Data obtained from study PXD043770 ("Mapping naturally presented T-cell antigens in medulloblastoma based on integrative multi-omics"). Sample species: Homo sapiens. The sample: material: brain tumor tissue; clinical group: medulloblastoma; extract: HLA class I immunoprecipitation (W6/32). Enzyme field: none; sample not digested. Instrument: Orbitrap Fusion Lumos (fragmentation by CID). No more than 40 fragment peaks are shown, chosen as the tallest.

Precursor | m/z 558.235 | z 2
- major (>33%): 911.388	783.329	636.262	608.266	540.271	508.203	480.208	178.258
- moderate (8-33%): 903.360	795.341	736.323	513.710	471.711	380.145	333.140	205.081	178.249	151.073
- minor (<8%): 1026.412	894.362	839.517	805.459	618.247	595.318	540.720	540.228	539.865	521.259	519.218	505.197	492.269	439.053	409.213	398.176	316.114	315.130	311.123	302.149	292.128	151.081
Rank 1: SEYQQFQDA (prob. 0.99)
Modified residues: none; Monoisotopic mass: 1114.4567 Da; Share of listed intensity explained: 58%; Bonds covered: 6 of 8; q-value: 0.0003; Protein match: Tubulin beta-1 chain (TUBB1, Q9H4B7); Protein positions: 420-428; Taxon: Homo sapiens; Order not fixed by the main ion series: S1-Y3
Fragment ions:
205.081 y2+
292.128 internal-YQ
315.130 y3-H2O+
316.114 y3-NH3+
333.140 y3+
380.145 b3+
480.208 y4+
508.203 b4+
519.218 internal-QFQD
608.266 y5+
618.247 b5-H2O+
636.262 b5+
736.323 y6+
783.329 b6+
894.362 b7-NH3+
911.388 b7+
1026.412 b8+